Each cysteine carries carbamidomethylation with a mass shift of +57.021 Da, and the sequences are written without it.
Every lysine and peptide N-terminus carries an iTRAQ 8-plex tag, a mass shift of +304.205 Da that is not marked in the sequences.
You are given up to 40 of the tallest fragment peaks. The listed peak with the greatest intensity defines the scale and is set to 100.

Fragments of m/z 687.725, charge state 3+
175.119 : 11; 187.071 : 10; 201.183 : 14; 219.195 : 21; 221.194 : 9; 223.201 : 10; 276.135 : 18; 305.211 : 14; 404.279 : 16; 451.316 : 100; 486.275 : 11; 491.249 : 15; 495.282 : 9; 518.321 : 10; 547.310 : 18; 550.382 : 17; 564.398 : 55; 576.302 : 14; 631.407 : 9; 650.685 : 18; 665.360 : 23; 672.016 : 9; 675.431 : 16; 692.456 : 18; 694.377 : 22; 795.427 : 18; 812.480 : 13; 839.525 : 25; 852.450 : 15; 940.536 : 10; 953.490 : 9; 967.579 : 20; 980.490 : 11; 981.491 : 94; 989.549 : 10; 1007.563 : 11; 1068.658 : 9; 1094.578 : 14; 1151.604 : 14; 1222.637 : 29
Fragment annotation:
451.32	y1
564.40	y2
692.46	y3
839.53	y4
967.58	y6
547.31	b3
694.38	b4
795.43	b5
852.45	b6
981.49	b7
1094.58	b8
1151.60	b9
1222.64	b10
675.43	y3-NH3
953.49	a7
187.07	internal GE
276.14	internal FQ
305.21	tag ion
Best candidate: NGAFTGEIGAFQIK
Certainty: 99%
Mods: only the fixed ones
Molecular formula: C80[13C]14H149N23[15N]2O26
Explained intensity: 65%
Bond coverage: 11 of 13
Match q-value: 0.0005
Protein match: Triosephosphate isomerase (PTTT1_LOCUS40567, A0A8J9T2Y1)
Protein positions: 85-98
Organism: Phaeodactylum tricornutum
Stretches of unproven order: N1-A3

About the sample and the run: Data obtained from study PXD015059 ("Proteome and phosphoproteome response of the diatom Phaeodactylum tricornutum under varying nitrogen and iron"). Material from Phaeodactylum tricornutum was analysed. Sample details: material: cells. The proteins underwent trypsin digestion. Instrument: LTQ Orbitrap Velos.